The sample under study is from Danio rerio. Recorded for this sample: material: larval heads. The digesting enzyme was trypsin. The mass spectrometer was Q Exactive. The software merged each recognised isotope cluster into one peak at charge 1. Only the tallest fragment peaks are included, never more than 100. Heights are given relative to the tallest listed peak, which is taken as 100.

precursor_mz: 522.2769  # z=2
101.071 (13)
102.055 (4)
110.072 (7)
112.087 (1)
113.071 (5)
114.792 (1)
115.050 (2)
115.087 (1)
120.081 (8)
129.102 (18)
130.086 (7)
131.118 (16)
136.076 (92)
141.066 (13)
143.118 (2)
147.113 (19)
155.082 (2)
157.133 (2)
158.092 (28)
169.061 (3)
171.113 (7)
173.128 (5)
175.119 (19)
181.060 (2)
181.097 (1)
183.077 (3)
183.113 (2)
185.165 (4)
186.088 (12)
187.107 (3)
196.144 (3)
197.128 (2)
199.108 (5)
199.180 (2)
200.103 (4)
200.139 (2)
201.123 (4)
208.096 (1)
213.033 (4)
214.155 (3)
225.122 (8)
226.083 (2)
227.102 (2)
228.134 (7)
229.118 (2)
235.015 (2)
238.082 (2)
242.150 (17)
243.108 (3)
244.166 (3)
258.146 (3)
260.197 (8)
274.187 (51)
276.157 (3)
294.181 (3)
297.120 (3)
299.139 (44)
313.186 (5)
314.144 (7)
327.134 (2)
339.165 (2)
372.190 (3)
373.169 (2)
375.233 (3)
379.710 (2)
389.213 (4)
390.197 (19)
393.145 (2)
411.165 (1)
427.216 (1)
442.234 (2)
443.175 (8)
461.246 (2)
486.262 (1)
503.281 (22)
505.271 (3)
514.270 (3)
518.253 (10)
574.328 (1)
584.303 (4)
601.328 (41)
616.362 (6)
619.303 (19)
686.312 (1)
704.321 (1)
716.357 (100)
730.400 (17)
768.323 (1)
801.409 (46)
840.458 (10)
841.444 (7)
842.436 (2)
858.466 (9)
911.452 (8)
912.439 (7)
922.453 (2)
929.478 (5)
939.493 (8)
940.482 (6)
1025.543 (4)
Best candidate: NAQNILNEK - 99%
Elemental formula: C43H74N14O16
Error: -1.4 ppm
Explained intensity: 24%
Backbone bonds with an ion: 7 of 8
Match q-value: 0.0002
Assignments: {"147.113": "y1 +K", "276.157": "y2 +E", "390.197": "y3 +N", "503.281": "y4 +L", "616.362": "y5 +I", "730.400": "y6 +N", "858.466": "y7 +Q", "186.088": "b2 +NA", "314.144": "b3 +Q", "129.102": "y1-18", "130.086": "y1-17", "258.146": "y2-18", "372.190": "y3-18", "373.169": "y3-17", "486.262": "y4-17", "840.458": "y7-18", "841.444": "y7-17", "169.061": "b2-17", "297.120": "b3-17", "411.165": "b4-17", "158.092": "a2", "101.071": "imm(Q)", "102.055": "imm(E)"}